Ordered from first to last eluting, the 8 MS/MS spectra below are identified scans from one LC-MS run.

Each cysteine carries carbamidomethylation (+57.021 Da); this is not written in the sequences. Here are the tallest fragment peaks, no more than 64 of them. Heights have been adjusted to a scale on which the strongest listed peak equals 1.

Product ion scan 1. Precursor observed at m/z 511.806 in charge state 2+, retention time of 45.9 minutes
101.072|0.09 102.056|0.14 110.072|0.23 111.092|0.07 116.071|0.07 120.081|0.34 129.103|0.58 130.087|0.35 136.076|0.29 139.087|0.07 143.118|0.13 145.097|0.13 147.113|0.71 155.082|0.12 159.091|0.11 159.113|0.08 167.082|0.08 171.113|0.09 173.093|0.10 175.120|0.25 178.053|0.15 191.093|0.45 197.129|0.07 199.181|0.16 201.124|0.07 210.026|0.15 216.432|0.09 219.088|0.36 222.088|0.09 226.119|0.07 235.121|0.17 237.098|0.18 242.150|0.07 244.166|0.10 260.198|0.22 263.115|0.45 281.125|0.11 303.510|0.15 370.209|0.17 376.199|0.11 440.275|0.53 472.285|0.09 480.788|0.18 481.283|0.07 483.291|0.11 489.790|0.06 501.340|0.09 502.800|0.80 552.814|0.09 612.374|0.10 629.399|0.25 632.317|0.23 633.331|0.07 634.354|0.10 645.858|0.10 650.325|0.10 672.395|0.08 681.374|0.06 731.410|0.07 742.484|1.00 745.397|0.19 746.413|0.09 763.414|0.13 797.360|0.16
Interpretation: [+42.0106]-THIQQLLK - 90%
Molecular formula: C46H79N13O13
Matched peaks:
101.072|0.09[imm(Q)] 102.056|0.14[?] 110.072|0.23[imm(H)] 111.092|0.07[?] 116.071|0.07[a1] 120.081|0.34[?] 129.103|0.58[y1-H2O] 130.087|0.35[y1-NH3] 136.076|0.29[?] 139.087|0.07[?] 143.118|0.13[?] 145.097|0.13[?] 147.113|0.71[y1] 155.082|0.12[?] 159.091|0.11[?] 159.113|0.08[?] 167.082|0.08[?] 171.113|0.09[?] 173.093|0.10[?] 175.120|0.25[?] 178.053|0.15[?] 191.093|0.45[?] 197.129|0.07[?] 199.181|0.16[?] 201.124|0.07[?] 210.026|0.15[?] 216.432|0.09[?] 219.088|0.36[?] 222.088|0.09[?] 226.119|0.07[?] 235.121|0.17[?] 237.098|0.18[?] 242.150|0.07[internal IQ] 244.166|0.10[?] 260.198|0.22[y2] 263.115|0.45[b2-H2O] 281.125|0.11[b2] 303.510|0.15[?] 370.209|0.17[internal IQQ] 376.199|0.11[b3-H2O] 440.275|0.53[y7++] 472.285|0.09[?] 480.788|0.18[?] 481.283|0.07[?] 483.291|0.11[internal IQQL] 489.790|0.06[?] 501.340|0.09[y4] 502.800|0.80[parent-H2O++] 552.814|0.09[?] 612.374|0.10[y5-NH3] 629.399|0.25[y5] 632.317|0.23[b5-H2O] 633.331|0.07[?] 634.354|0.10[?] 645.858|0.10[?] 650.325|0.10[b5] 672.395|0.08[?] 681.374|0.06[?] 731.410|0.07[?] 742.484|1.00[y6] 745.397|0.19[b6-H2O] 746.413|0.09[?] 763.414|0.13[b6] 797.360|0.16[?]

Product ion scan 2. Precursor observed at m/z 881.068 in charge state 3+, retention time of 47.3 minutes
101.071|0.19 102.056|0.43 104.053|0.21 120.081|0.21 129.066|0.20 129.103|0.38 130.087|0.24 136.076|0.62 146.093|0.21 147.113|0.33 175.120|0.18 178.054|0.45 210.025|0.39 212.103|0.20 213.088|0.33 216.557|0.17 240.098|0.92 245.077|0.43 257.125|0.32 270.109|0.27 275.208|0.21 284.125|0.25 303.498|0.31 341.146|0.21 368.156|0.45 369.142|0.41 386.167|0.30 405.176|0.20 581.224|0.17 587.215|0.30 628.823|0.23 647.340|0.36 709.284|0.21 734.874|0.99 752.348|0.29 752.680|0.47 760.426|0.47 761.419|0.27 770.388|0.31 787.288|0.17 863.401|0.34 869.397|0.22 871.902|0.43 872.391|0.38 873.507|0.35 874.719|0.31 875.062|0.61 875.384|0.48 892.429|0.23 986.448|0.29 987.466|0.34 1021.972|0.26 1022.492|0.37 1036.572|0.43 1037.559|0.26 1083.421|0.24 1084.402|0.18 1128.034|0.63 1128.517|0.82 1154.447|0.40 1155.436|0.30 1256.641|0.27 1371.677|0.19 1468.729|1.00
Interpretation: QQEPDAGMDQ[+0.9840]APDGYYILNEEKK isolated at M+1 - 90%
Molecular formula: C113H170N28O43S
Matched peaks:
101.071|0.19[a1] 102.056|0.43[imm(E)] 104.053|0.21[imm(M)] 120.081|0.21[?] 129.066|0.20[internal AG] 129.103|0.38[y1-H2O] 130.087|0.24[y1-NH3] 136.076|0.62[imm(Y)] 146.093|0.21[?] 147.113|0.33[y1] 175.120|0.18[?] 178.054|0.45[?] 210.025|0.39[?] 212.103|0.20[?] 213.088|0.33[internal PD] 216.557|0.17[?] 240.098|0.92[b2-NH3] 245.077|0.43[internal DQ[+0.9840]] 257.125|0.32[b2] 270.109|0.27[internal PDG] 275.208|0.21[y2] 284.125|0.25[internal PDA] 303.498|0.31[?] 341.146|0.21[internal PDAG] 368.156|0.45[b3-H2O] 369.142|0.41[b3-NH3] 386.167|0.30[b3] 405.176|0.20[?] 581.224|0.17[b5-NH3] 587.215|0.30[internal PDAGMD] 628.823|0.23[y10++] 647.340|0.36[y5] 709.284|0.21[b7-NH3] 734.874|0.99[y12++] 752.348|0.29[y20+++] 752.680|0.47[y20+++ iso1] 760.426|0.47[y6] 761.419|0.27[?] 770.388|0.31[y13++] 787.288|0.17[?] 863.401|0.34[?] 869.397|0.22[?] 871.902|0.43[?] 872.391|0.38[?] 873.507|0.35[y7] 874.719|0.31[parent-H2O+++] 875.062|0.61[parent-NH3+++] 875.384|0.48[?] 892.429|0.23[y15++] 986.448|0.29[y17++] 987.466|0.34[?] 1021.972|0.26[y18++] 1022.492|0.37[?] 1036.572|0.43[y8] 1037.559|0.26[?] 1083.421|0.24[b10-H2O] 1084.402|0.18[b10-NH3] 1128.034|0.63[y20++] 1128.517|0.82[?] 1154.447|0.40[b11-H2O] 1155.436|0.30[b11-NH3] 1256.641|0.27[y10] 1371.677|0.19[y11] 1468.729|1.00[y12]

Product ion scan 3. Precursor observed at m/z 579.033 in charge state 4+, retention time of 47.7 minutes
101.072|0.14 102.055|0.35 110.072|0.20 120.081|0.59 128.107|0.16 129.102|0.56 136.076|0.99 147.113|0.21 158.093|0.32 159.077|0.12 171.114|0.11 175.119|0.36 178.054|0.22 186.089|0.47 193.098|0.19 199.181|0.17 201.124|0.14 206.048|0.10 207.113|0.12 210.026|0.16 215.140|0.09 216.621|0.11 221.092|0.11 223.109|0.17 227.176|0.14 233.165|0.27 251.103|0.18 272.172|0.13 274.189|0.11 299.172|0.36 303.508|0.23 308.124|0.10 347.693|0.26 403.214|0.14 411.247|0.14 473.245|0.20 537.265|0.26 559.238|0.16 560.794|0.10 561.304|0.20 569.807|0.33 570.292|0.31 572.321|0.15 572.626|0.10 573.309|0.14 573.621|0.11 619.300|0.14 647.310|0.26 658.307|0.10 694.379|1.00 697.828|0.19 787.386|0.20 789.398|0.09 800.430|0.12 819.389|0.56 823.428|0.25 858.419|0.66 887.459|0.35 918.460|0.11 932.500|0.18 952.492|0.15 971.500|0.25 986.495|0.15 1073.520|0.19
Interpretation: FLKGEEDVTGYSYEPWHVR isolated at M+1 - 99%
Molecular formula: C107H150N26O32
Matched peaks:
101.072|0.14[?] 102.055|0.35[imm(E)] 110.072|0.20[imm(H)] 120.081|0.59[imm(F)] 128.107|0.16[?] 129.102|0.56[?] 136.076|0.99[imm(Y)] 147.113|0.21[?] 158.093|0.32[y1-NH3] 159.077|0.12[internal TG] 171.114|0.11[?] 175.119|0.36[y1] 178.054|0.22[?] 186.089|0.47[?] 193.098|0.19[internal GY-CO] 199.181|0.17[?] 201.124|0.14[internal VT] 206.048|0.10[?] 207.113|0.12[?] 210.026|0.16[?] 215.140|0.09[?] 216.621|0.11[?] 221.092|0.11[internal GY] 223.109|0.17[internal YS-CO] 227.176|0.14[?] 233.165|0.27[a2] 251.103|0.18[internal YS] 272.172|0.13[?] 274.189|0.11[y2] 299.172|0.36[?] 303.508|0.23[?] 308.124|0.10[internal GYS] 347.693|0.26[y5++] 403.214|0.14[y6-H2O++] 411.247|0.14[y3] 473.245|0.20[?] 537.265|0.26[y8++] 559.238|0.16[?] 560.794|0.10[?] 561.304|0.20[?] 569.807|0.33[?] 570.292|0.31[?] 572.321|0.15[?] 572.626|0.10[?] 573.309|0.14[?] 573.621|0.11[?] 619.300|0.14[?] 647.310|0.26[y10++] 658.307|0.10[?] 694.379|1.00[y5] 697.828|0.19[y11++] 787.386|0.20[?] 789.398|0.09[?] 800.430|0.12[?] 819.389|0.56[b7] 823.428|0.25[y6] 858.419|0.66[?] 887.459|0.35[?] 918.460|0.11[b8] 932.500|0.18[?] 952.492|0.15[?] 971.500|0.25[?] 986.495|0.15[y7] 1073.520|0.19[y8]

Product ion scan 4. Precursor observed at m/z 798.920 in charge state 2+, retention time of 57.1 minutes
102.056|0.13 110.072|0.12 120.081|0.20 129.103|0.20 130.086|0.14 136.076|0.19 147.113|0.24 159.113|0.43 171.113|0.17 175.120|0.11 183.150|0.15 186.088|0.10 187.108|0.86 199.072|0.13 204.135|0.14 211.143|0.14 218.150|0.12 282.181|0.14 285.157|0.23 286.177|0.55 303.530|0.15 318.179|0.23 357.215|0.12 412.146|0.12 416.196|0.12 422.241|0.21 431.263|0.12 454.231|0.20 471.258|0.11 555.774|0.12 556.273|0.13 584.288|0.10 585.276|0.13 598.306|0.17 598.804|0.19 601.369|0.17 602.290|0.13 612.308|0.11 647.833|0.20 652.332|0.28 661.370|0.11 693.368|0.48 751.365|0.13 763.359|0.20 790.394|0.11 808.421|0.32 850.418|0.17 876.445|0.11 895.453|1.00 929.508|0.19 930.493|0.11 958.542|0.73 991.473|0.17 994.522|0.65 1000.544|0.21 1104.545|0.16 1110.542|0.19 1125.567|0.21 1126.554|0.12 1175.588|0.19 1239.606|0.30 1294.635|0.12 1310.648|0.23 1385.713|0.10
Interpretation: SVVANMVSGVTEGFAK isolated at M+1 - 99%
Molecular formula: C69H114N18O23S
Matched peaks:
102.056|0.13[imm(E)] 110.072|0.12[?] 120.081|0.20[imm(F)] 129.103|0.20[y1-H2O] 130.086|0.14[y1-NH3] 136.076|0.19[?] 147.113|0.24[y1] 159.113|0.43[a2] 171.113|0.17[internal VA] 175.120|0.11[?] 183.150|0.15[?] 186.088|0.10[internal AN] 187.108|0.86[b2] 199.072|0.13[?] 204.135|0.14[?] 211.143|0.14[?] 218.150|0.12[y2] 282.181|0.14[?] 285.157|0.23[internal VAN] 286.177|0.55[b3] 303.530|0.15[?] 318.179|0.23[?] 357.215|0.12[b4] 412.146|0.12[?] 416.196|0.12[internal VANM] 422.241|0.21[y4] 431.263|0.12[?] 454.231|0.20[b5-NH3] 471.258|0.11[b5] 555.774|0.12[?] 556.273|0.13[?] 584.288|0.10[b6-H2O] 585.276|0.13[b6-NH3] 598.306|0.17[?] 598.804|0.19[?] 601.369|0.17[?] 602.290|0.13[?] 612.308|0.11[?] 647.833|0.20[?] 652.332|0.28[y6] 661.370|0.11[?] 693.368|0.48[?] 751.365|0.13[?] 763.359|0.20[?] 790.394|0.11[?] 808.421|0.32[y8] 850.418|0.17[?] 876.445|0.11[?] 895.453|1.00[y9] 929.508|0.19[?] 930.493|0.11[?] 958.542|0.73[?] 991.473|0.17[?] 994.522|0.65[y10] 1000.544|0.21[?] 1104.545|0.16[?] 1110.542|0.19[?] 1125.567|0.21[y11] 1126.554|0.12[?] 1175.588|0.19[?] 1239.606|0.30[y12] 1294.635|0.12[?] 1310.648|0.23[y13] 1385.713|0.10[?]

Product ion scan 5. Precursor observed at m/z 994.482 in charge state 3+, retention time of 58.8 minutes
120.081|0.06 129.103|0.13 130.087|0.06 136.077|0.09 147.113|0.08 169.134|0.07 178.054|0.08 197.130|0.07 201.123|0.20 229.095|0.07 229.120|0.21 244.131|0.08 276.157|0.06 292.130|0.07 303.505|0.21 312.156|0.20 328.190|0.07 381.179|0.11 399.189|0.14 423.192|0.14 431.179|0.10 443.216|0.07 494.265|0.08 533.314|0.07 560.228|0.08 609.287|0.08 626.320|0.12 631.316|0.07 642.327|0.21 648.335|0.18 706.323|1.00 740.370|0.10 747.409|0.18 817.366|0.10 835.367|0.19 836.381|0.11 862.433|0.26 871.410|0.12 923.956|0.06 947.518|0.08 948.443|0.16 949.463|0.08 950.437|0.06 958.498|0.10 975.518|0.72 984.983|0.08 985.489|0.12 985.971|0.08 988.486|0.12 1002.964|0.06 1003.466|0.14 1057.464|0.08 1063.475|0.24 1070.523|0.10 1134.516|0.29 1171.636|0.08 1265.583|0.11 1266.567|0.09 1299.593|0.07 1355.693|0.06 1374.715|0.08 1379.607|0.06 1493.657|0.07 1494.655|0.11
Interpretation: DIVDKYQIPIDSINTMADLEPWM[+15.9949]EK isolated at M+1 - 85%; DIVDKYQIPIDSIN[+0.9840]TMADLEPWM[+15.9949]EK - 10%
The extra dalton could be deamidation or an isotope peak.
Molecular formula: C132H206N30O44S2
Matched peaks (first sequence):
120.081|0.06[?] 129.103|0.13[y1-H2O] 130.087|0.06[y1-NH3] 136.077|0.09[imm(Y)] 147.113|0.08[y1] 169.134|0.07[?] 178.054|0.08[?] 197.130|0.07[?] 201.123|0.20[a2] 229.095|0.07[?] 229.120|0.21[b2] 244.131|0.08[internal DK] 276.157|0.06[y2] 292.130|0.07[internal YQ] 303.505|0.21[?] 312.156|0.20[?] 328.190|0.07[b3] 381.179|0.11[?] 399.189|0.14[?] 423.192|0.14[y3] 431.179|0.10[internal PWM[+15.9949]] 443.216|0.07[b4] 494.265|0.08[?] 533.314|0.07[?] 560.228|0.08[?] 609.287|0.08[?] 626.320|0.12[?] 631.316|0.07[?] 642.327|0.21[b11-NH3++] 648.335|0.18[?] 706.323|1.00[y5] 740.370|0.10[?] 747.409|0.18[?] 817.366|0.10[y6-H2O] 835.367|0.19[y6] 836.381|0.11[?] 862.433|0.26[b7] 871.410|0.12[?] 923.956|0.06[b16++] 947.518|0.08[a8] 948.443|0.16[y7] 949.463|0.08[?] 950.437|0.06[?] 958.498|0.10[b8-NH3] 975.518|0.72[b8] 984.983|0.08[?] 985.489|0.12[?] 985.971|0.08[?] 988.486|0.12[parent-NH3+++] 1002.964|0.06[?] 1003.466|0.14[y17++] 1057.464|0.08[?] 1063.475|0.24[y8] 1070.523|0.10[y9-CH4SO] 1134.516|0.29[y9] 1171.636|0.08[?] 1265.583|0.11[?] 1266.567|0.09[?] 1299.593|0.07[?] 1355.693|0.06[?] 1374.715|0.08[?] 1379.607|0.06[?] 1493.657|0.07[?] 1494.655|0.11[?]

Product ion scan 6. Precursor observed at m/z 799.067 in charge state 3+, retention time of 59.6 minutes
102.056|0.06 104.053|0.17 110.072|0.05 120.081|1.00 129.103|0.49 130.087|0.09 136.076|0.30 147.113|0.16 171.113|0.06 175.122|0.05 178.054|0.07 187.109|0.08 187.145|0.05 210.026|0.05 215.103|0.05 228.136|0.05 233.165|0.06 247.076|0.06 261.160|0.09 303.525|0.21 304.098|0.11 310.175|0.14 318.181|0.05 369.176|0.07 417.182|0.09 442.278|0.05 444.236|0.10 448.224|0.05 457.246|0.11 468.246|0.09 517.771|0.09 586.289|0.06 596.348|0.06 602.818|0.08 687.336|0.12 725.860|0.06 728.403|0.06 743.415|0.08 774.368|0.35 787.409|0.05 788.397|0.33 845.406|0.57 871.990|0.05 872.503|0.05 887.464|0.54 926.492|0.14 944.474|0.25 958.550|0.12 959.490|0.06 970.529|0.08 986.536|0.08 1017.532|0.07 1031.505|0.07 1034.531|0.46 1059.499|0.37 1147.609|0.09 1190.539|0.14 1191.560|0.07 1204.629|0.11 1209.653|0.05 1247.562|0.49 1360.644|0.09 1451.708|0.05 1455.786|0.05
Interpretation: AGYKPGVDVFLGMDVASTEFYK isolated at M+1 - 99%
Molecular formula: C111H164N24O33S
Matched peaks:
102.056|0.06[imm(E)] 104.053|0.17[imm(M)] 110.072|0.05[?] 120.081|1.00[imm(F)] 129.103|0.49[y1-H2O] 130.087|0.09[y1-NH3] 136.076|0.30[imm(Y)] 147.113|0.16[y1] 171.113|0.06[internal LG] 175.122|0.05[?] 178.054|0.07[?] 187.109|0.08[internal VD-CO] 187.145|0.05[?] 210.026|0.05[?] 215.103|0.05[internal VD] 228.136|0.05[?] 233.165|0.06[internal FL-CO] 247.076|0.06[internal MD] 261.160|0.09[internal FL] 303.525|0.21[?] 304.098|0.11[internal GMD] 310.175|0.14[y2] 318.181|0.05[internal FLG] 369.176|0.07[internal PGVD] 417.182|0.09[internal LGMD] 442.278|0.05[?] 444.236|0.10[b9++] 448.224|0.05[?] 457.246|0.11[y3] 468.246|0.09[internal PGVDV] 517.771|0.09[b10++] 586.289|0.06[y4] 596.348|0.06[?] 602.818|0.08[b12++] 687.336|0.12[y5] 725.860|0.06[b14++] 728.403|0.06[?] 743.415|0.08[?] 774.368|0.35[y6] 787.409|0.05[?] 788.397|0.33[b8] 845.406|0.57[y7] 871.990|0.05[?] 872.503|0.05[?] 887.464|0.54[b9] 926.492|0.14[?] 944.474|0.25[y8] 958.550|0.12[?] 959.490|0.06[?] 970.529|0.08[?] 986.536|0.08[?] 1017.532|0.07[?] 1031.505|0.07[?] 1034.531|0.46[b10] 1059.499|0.37[y9] 1147.609|0.09[b11] 1190.539|0.14[y10] 1191.560|0.07[?] 1204.629|0.11[b12] 1209.653|0.05[?] 1247.562|0.49[y11] 1360.644|0.09[y12] 1451.708|0.05[?] 1455.786|0.05[?]

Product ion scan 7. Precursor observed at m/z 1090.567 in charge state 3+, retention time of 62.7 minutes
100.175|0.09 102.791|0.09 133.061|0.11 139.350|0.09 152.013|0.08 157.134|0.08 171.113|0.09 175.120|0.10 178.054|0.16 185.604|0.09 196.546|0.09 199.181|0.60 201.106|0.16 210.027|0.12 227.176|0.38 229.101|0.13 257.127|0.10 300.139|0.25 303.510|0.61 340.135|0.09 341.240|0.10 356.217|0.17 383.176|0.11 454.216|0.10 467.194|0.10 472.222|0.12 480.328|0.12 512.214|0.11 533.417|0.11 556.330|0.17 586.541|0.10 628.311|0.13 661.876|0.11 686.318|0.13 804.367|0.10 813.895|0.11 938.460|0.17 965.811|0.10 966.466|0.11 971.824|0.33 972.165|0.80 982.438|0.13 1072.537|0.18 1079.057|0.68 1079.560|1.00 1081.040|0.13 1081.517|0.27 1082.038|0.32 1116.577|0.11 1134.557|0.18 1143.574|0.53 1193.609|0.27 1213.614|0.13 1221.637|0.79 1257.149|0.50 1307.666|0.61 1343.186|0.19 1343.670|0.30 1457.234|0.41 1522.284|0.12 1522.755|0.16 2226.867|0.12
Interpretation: IIEPMATAGVEPLASMGYDAPLAVLSDRPQR isolated at M+1 - 90%
Molecular formula: C143H234N38O45S2
Matched peaks:
100.175|0.09[?] 102.791|0.09[?] 133.061|0.11[?] 139.350|0.09[?] 152.013|0.08[?] 157.134|0.08[?] 171.113|0.09[?] 175.120|0.10[y1] 178.054|0.16[?] 185.604|0.09[?] 196.546|0.09[?] 199.181|0.60[a2] 201.106|0.16[?] 210.027|0.12[?] 227.176|0.38[b2] 229.101|0.13[?] 257.127|0.10[?] 300.139|0.25[internal PMA] 303.510|0.61[?] 340.135|0.09[?] 341.240|0.10[?] 356.217|0.17[b3] 383.176|0.11[?] 454.216|0.10[?] 467.194|0.10[?] 472.222|0.12[internal PMATA] 480.328|0.12[?] 512.214|0.11[?] 533.417|0.11[?] 556.330|0.17[y4] 586.541|0.10[?] 628.311|0.13[?] 661.876|0.11[y12++] 686.318|0.13[?] 804.367|0.10[?] 813.895|0.11[?] 938.460|0.17[y17++] 965.811|0.10[?] 966.466|0.11[?] 971.824|0.33[y28+++] 972.165|0.80[y28+++ iso1] 982.438|0.13[?] 1072.537|0.18[?] 1079.057|0.68[y20++] 1079.560|1.00[y20++ iso1] 1081.040|0.13[?] 1081.517|0.27[?] 1082.038|0.32[?] 1116.577|0.11[?] 1134.557|0.18[y21-H2O++] 1143.574|0.53[y21++] 1193.609|0.27[?] 1213.614|0.13[?] 1221.637|0.79[y23++] 1257.149|0.50[y24++] 1307.666|0.61[y25++] 1343.186|0.19[y26++] 1343.670|0.30[?] 1457.234|0.41[y28++] 1522.284|0.12[?] 1522.755|0.16[?] 2226.867|0.12[?]

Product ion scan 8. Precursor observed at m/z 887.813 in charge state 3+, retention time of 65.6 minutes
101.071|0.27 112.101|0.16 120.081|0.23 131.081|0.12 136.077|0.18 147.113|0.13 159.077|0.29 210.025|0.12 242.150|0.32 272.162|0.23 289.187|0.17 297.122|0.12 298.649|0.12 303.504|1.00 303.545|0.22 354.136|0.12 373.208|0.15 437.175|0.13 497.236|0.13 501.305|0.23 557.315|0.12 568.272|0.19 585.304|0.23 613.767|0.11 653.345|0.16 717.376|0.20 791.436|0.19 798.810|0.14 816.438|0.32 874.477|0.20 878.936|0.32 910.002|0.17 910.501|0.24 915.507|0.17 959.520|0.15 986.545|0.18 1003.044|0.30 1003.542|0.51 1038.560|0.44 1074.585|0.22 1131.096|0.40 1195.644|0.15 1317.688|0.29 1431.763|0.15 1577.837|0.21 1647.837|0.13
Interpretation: SALQNAASVASVFLTTEAVIADKPEK isolated at M+1 - 90%
Molecular formula: C117H194N30O40
Matched peaks:
101.071|0.27[imm(Q)] 112.101|0.16[?] 120.081|0.23[imm(F)] 131.081|0.12[a2] 136.077|0.18[?] 147.113|0.13[y1] 159.077|0.29[b2] 210.025|0.12[?] 242.150|0.32[y4-H2O++] 272.162|0.23[b3] 289.187|0.17[?] 297.122|0.12[?] 298.649|0.12[?] 303.504|1.00[?] 303.545|0.22[?] 354.136|0.12[?] 373.208|0.15[y3] 437.175|0.13[?] 497.236|0.13[b5-NH3] 501.305|0.23[y4] 557.315|0.12[?] 568.272|0.19[b6-NH3] 585.304|0.23[b6] 613.767|0.11[?] 653.345|0.16[?] 717.376|0.20[?] 791.436|0.19[?] 798.810|0.14[?] 816.438|0.32[?] 874.477|0.20[y16++] 878.936|0.32[?] 910.002|0.17[y17++] 910.501|0.24[y17++ iso1] 915.507|0.17[?] 959.520|0.15[y18++] 986.545|0.18[?] 1003.044|0.30[y19++] 1003.542|0.51[y19++ iso1] 1038.560|0.44[y20++] 1074.585|0.22[?] 1131.096|0.40[y22++] 1195.644|0.15[?] 1317.688|0.29[?] 1431.763|0.15[?] 1577.837|0.21[?] 1647.837|0.13[?]

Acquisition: Organism of origin: Cohnella sp. A xanthan-degrading Cohnella sp. isolate from spoiled food thickener was grown on LB, glucose mineral medium or xanthan mineral medium. Culture supernatant secretomes (three biological replicates per medium) were compared by label-free proteomics to find xanthan-induced enzymes, leading to the xanthanase CspXan9 and its novel CBM66 xanthan-binding module. Experimental condition: strain: 56 VKM B-36720; genome: JAZDQE000000000; material: culture supernatant (secretome); extract: in-gel tryptic digest. enzyme=trypsin. Recorded with HCD fragmentation (instrument: Q Exactive HF).